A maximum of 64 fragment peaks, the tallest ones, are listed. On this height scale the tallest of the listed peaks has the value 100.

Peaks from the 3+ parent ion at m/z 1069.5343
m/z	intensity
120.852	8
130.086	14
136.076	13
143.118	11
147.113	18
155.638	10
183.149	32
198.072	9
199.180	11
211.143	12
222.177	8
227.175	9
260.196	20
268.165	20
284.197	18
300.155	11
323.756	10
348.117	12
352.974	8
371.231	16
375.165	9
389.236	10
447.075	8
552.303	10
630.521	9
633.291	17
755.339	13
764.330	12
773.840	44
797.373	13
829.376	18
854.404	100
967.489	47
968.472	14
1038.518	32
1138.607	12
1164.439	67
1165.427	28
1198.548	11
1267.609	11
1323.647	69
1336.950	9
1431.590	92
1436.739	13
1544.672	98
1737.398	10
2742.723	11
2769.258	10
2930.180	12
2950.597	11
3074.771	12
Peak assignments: 130.09 is y1-NH3, 136.08 is Y immonium, 147.11 is y1, 183.15 is int(PI-CO), 199.18 is int(LI-CO), 211.14 is int(PI), 227.18 is int(LI), 260.20 is y2, 268.17 is int(PIG), 284.20 is int(IGL), 300.16 is int(LGE), 371.23 is y3-H2O, 389.24 is y3, 552.30 is y4, 764.33 is b15-NH3²⁺, 797.37 is y6, 829.38 is b16²⁺, 854.40 is y7, 967.49 is y8, 1038.52 is y9, 1164.44 is b11, 1323.65 is y12, 1431.59 is b14, 1436.74 is y13, 1544.67 is b15
Leading candidate: SANYCHTSQGDPIGLILLGEVALGNMYELK [fairly confident]
Modified residues: none
Formula: C141H224N36O45S2
Theoretical neutral mass: 3205.5788 Da
Precursor error: +0.7 ppm
Share of listed intensity explained: 70%
Cleavages seen: 14 of 29
Organism: Homo sapiens
Neutral mass: 3205.581 Da

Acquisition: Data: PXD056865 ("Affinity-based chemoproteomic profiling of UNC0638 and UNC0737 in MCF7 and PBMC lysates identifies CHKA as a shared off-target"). Source species: Homo sapiens. Enzymatic digestion was performed using trypsin. Data were collected on Q Exactive. Processing: isotope clusters collapsed and converted to charge 1; other peaks left as measured.